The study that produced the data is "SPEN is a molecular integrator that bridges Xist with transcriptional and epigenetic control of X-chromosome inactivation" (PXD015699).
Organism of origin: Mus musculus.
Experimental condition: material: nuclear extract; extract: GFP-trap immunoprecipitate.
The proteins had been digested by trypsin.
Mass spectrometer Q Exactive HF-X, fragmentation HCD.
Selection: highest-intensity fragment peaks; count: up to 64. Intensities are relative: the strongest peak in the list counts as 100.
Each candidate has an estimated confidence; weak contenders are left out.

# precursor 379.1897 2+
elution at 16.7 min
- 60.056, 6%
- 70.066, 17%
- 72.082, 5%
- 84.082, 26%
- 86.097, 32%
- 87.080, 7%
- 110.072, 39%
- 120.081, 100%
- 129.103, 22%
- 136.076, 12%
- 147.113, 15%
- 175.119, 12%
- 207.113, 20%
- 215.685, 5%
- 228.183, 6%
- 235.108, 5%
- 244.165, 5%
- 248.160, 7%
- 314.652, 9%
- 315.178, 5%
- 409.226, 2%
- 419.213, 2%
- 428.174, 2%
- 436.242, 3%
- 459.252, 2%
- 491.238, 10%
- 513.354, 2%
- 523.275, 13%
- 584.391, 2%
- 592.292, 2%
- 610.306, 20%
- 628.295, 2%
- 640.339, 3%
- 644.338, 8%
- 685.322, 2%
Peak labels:
* 84.082 = imm. K-NH3
* 120.081 = imm. F
* 129.103 = y1-H2O
* 147.113 = y1
* 207.113 = a2
* 235.108 = b2
* 248.160 = y2
* 419.213 = y4-NH3
* 436.242 = y4
* 523.275 = y5
* 592.292 = y6-H2O
* 610.306 = y6
Peptide matches:
- FSSSTTK | 99%
Formula: C32H52N8O13 | Mass error: -0.7 ppm | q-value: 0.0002 | Measured neutral mass: 756.365 Da | Residues the ladder does not order: S4-T5